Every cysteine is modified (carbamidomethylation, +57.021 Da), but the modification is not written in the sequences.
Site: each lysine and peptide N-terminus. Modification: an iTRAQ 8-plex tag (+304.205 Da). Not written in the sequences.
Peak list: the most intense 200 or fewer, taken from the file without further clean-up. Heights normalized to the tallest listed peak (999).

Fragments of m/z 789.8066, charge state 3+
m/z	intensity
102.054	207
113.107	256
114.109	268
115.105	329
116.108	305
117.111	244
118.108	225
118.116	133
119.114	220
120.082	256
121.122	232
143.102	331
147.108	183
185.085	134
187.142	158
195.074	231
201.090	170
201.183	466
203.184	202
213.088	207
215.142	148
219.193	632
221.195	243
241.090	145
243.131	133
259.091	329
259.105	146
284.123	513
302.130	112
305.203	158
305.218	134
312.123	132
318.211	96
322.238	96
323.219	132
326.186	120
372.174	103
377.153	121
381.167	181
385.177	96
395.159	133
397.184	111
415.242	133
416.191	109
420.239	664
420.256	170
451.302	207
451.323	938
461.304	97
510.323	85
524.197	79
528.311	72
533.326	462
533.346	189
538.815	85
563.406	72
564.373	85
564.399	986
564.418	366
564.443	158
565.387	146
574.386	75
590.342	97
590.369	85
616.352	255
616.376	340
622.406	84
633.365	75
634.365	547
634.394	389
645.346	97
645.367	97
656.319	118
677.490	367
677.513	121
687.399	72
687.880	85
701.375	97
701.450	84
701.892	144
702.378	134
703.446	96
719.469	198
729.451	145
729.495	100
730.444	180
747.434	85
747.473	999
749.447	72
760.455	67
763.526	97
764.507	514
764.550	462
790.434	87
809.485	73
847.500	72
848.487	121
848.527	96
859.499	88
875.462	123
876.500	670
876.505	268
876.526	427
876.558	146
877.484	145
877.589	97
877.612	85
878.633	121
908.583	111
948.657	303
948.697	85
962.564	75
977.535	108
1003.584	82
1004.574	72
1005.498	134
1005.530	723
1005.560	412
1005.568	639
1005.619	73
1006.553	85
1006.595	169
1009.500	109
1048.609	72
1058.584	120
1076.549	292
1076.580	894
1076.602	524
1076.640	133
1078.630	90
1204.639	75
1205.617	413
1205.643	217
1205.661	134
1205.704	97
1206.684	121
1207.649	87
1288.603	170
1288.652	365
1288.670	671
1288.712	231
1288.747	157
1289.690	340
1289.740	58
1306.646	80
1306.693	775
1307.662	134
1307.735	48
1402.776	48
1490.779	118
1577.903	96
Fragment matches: 451.323: y(1) +K, 564.399: y(2) +L, 677.490: y(3) +I, 764.507: y(4) +S, 877.589: y(5) +L, 948.657: y(6) +A, 420.239: b(1) +D, 533.326: b(2) +L, 634.365: b(3) +T, 876.500: b(5) +LE, 1005.530: b(6) +E, 1076.580: b(7) +A, 1205.617: b(8) +E, 1306.693: b(9) +T, 1490.779: b(11) +IA, 616.352: b(3)-H2O, 729.451: b(4)-H2O, 1058.584: b(7)-H2O, 1288.652: b(9)-H2O, 372.174: internal LEE, 102.054: E immonium, 113.107: reporter, 114.109: reporter, 115.105: reporter, 116.108: reporter, 117.111: reporter, 118.108: reporter, 118.116: reporter, 119.114: reporter, 121.122: reporter
Best hit: DLTLEEAETIALSILK
Estimated probability: 0.99
Other contenders: n/a
Molecular formula: C92[13C]14H183N23[15N]2O34 | Monoisotopic mass: 2366.3770 Da | Precursor mass error: +8.9 ppm | Intensity explained: 36% | Backbone bonds with an ion: 14 of 15 | Precursor neutral mass: 2366.398 Da | Order not shown by the fragments: L4-E5

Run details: Sample: Arachis hypogaea. Sample details: run type: fraction series; material: shell; extract: high-pH reversed-phase peptide fraction; itraq channels: mixed treatment conditions. Protein digestion was performed with trypsin. Data acquired on TripleTOF 5600.